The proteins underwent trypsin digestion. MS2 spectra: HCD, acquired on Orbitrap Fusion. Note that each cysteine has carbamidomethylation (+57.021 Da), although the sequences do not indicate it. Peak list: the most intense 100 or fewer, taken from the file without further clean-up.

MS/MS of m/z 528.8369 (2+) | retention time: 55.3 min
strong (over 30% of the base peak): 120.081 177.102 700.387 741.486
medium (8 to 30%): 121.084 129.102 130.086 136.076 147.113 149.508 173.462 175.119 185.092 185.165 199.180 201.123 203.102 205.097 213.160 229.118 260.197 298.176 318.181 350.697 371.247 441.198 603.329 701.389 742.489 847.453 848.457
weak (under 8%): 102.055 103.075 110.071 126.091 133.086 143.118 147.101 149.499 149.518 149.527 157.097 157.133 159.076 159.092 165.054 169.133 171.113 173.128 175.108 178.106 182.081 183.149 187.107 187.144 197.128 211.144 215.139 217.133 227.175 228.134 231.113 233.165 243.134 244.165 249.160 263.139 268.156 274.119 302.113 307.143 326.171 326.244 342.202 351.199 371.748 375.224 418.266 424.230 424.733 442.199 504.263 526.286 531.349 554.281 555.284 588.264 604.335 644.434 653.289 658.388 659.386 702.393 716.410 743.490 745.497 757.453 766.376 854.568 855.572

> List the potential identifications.
TTIPILTGLK
ID confidence: 99%
Competing matches: nothing close

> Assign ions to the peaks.
- 741.486: y(7)
- 260.197: y(2)
- 129.102: y(1)-H2O
- 742.489: y(7) 13C
- 147.113: y(1)
- 185.092: b(2)-H2O
- 298.176: b(3)-H2O
- 371.247: y(7) 2+
- 130.086: y(1)-NH3
- 203.102: b(2)
- 854.568: y(8)
- 175.108: a(2)
- 531.349: y(5)
- 743.490: y(7) 13C2
- 371.748: y(7) 2+ 13C
- 418.266: y(4)
- 644.434: y(6)
- 855.572: y(8) 13C

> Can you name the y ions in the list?
y1, y2, y4, y5, y6, y7 and y8.

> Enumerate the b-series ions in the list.
b2.

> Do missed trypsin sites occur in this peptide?
No, none.

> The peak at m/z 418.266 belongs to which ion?
The ion at m/z 418.266 is y(4), corresponding to the last 4 residues (TGLK), charge 1+.